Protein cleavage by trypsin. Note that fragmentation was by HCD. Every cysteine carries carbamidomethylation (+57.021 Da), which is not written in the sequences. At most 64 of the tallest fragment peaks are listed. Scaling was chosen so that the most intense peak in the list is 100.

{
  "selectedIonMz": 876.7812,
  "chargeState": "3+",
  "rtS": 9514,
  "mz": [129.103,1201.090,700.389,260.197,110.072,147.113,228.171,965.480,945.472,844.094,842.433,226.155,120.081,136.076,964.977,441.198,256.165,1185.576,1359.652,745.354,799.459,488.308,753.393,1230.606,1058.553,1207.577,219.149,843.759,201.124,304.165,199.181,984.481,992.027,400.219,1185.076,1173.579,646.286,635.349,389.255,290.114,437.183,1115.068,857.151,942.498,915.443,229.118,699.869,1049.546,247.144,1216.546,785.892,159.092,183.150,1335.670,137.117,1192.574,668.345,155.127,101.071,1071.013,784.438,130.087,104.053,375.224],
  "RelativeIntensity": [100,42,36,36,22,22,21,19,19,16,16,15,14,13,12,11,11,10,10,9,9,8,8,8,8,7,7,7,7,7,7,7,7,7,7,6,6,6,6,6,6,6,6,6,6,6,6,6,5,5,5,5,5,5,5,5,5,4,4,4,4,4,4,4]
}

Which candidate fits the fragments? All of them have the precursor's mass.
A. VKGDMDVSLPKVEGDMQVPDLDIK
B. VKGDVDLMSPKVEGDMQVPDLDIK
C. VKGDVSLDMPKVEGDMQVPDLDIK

The answer is A. b and y ions matched to peaks: 28 for A, 23 for B and 24 for C.

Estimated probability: 0.99
Explained peaks: 101.071 imm. Q | 104.053 imm. M | 129.103 y_1-H2O | 130.087 y_1-NH3 | 147.113 y_1 | 201.124 int(SL) | 226.155 int(PK) | 228.171 b_2 | 229.118 int(VE) | 260.197 y_2 | 375.224 y_3 | 400.219 b_4 | 441.198 int(PDLD) | 488.308 y_4 | 635.349 b_12^2 | 646.286 b_6 | 699.869 b_13^2 | 700.389 y_6 | 745.354 b_7 | 785.892 b_15^2 | 799.459 y_7 | 842.433 y_15^2 | 843.759 y_23^3 | 844.094 y_23^3+i | 915.443 b_17^2 | 942.498 y_17^2 | 945.472 b_9 | 964.977 b_18^2 | 965.480 b_18^2+i | 992.027 y_18^2 | 1049.546 y_19^2 | 1058.553 y_9 | 1071.013 b_20^2 | 1115.068 y_20^2 | 1173.579 y_10 | 1185.076 b_22^2 | 1185.576 b_22^2+i | 1192.574 y_22-NH3^2 | 1201.090 y_22^2 | 1230.606 y_11 | 1359.652 y_12